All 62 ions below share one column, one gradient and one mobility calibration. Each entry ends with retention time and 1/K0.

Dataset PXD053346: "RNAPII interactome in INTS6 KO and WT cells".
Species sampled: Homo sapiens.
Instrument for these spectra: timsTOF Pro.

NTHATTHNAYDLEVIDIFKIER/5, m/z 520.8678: 32.7 min, 1/K0 0.850
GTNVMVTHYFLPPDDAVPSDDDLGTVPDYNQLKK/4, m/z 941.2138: 33.0 min, 1/K0 1.028
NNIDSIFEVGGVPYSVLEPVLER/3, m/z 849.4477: 42.8 min, 1/K0 1.089
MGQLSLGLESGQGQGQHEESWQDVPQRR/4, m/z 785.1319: 24.0 min, 1/K0 0.979
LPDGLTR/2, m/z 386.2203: 15.2 min, 1/K0 0.732
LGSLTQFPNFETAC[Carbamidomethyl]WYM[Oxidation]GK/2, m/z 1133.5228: 38.4 min, 1/K0 1.205
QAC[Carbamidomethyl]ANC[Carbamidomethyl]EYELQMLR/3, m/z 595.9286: 26.5 min, 1/K0 0.849
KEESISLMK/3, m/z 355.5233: 14.3 min, 1/K0 0.683
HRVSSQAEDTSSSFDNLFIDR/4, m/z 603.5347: 25.4 min, 1/K0 0.909
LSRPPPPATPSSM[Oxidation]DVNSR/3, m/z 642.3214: 12.3 min, 1/K0 0.817
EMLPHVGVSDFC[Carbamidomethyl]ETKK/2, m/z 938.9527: 21.7 min, 1/K0 1.093
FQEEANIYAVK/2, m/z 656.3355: 20.4 min, 1/K0 0.946
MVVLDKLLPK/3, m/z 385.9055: 29.7 min, 1/K0 0.755
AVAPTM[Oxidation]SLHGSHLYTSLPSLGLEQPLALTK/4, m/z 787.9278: 33.3 min, 1/K0 1.036
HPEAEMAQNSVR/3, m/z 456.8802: 8.7 min, 1/K0 0.763
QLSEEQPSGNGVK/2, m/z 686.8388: 9.5 min, 1/K0 0.921
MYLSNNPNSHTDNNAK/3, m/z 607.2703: 10.1 min, 1/K0 0.830
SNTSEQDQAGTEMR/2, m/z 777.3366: 8.3 min, 1/K0 0.951
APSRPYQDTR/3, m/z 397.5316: 6.3 min, 1/K0 0.712
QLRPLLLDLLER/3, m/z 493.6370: 41.3 min, 1/K0 0.775
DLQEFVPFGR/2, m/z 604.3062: 35.1 min, 1/K0 0.874
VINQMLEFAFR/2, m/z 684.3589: 38.1 min, 1/K0 0.947
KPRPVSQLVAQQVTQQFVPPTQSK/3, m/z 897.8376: 25.8 min, 1/K0 1.007
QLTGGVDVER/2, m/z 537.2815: 14.3 min, 1/K0 0.848
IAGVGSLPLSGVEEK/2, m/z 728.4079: 28.7 min, 1/K0 0.994
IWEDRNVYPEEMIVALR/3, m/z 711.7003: 35.4 min, 1/K0 0.944
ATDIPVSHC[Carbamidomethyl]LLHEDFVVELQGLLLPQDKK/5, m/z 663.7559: 42.2 min, 1/K0 0.940
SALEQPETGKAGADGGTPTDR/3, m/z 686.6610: 10.9 min, 1/K0 0.850
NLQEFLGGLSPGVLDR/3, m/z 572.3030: 41.6 min, 1/K0 0.782
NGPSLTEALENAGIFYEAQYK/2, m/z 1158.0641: 42.2 min, 1/K0 1.267
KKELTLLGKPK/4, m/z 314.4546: 9.7 min, 1/K0 0.680
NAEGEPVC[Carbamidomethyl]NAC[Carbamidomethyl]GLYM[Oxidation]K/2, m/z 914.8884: 17.5 min, 1/K0 1.052
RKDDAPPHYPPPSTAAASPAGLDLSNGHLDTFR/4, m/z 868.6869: 23.7 min, 1/K0 1.078
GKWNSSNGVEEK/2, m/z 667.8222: 7.6 min, 1/K0 0.927
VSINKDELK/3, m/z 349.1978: 11.9 min, 1/K0 0.677
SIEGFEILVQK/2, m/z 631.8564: 33.3 min, 1/K0 0.920
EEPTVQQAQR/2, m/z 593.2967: 8.2 min, 1/K0 0.859
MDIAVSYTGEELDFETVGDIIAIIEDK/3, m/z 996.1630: 43.0 min, 1/K0 1.142
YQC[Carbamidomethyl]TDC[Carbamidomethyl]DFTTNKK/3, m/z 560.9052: 10.6 min, 1/K0 0.817
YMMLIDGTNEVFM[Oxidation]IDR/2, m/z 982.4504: 39.5 min, 1/K0 1.139
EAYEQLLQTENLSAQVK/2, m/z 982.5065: 29.8 min, 1/K0 1.131
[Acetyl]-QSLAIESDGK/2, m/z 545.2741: 18.0 min, 1/K0 0.848
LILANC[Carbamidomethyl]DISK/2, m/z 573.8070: 22.9 min, 1/K0 0.883
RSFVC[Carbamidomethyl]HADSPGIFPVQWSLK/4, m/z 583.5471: 31.6 min, 1/K0 0.888
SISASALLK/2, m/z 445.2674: 22.8 min, 1/K0 0.781
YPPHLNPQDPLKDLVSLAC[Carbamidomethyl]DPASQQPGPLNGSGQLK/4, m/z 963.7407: 38.9 min, 1/K0 0.921
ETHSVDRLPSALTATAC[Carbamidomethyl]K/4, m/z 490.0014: 18.3 min, 1/K0 0.802
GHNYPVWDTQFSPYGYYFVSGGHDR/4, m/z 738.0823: 33.5 min, 1/K0 0.932
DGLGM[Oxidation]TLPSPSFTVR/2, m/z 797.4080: 30.9 min, 1/K0 1.022
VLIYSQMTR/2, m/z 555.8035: 21.7 min, 1/K0 0.876
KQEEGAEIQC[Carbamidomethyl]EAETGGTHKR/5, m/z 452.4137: 8.6 min, 1/K0 0.741
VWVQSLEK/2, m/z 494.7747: 20.8 min, 1/K0 0.847
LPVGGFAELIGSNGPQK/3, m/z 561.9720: 34.8 min, 1/K0 0.849
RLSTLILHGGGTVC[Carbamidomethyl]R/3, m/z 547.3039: 17.6 min, 1/K0 0.855
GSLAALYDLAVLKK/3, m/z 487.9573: 34.9 min, 1/K0 0.795
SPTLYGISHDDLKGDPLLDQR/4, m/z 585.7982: 27.6 min, 1/K0 0.820
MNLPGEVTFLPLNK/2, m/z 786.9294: 37.6 min, 1/K0 1.027
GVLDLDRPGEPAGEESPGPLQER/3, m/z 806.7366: 25.2 min, 1/K0 0.919
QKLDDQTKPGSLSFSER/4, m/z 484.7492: 15.4 min, 1/K0 0.808
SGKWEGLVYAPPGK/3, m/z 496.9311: 22.4 min, 1/K0 0.805
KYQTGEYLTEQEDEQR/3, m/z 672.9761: 14.4 min, 1/K0 0.858
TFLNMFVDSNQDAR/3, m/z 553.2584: 35.3 min, 1/K0 0.802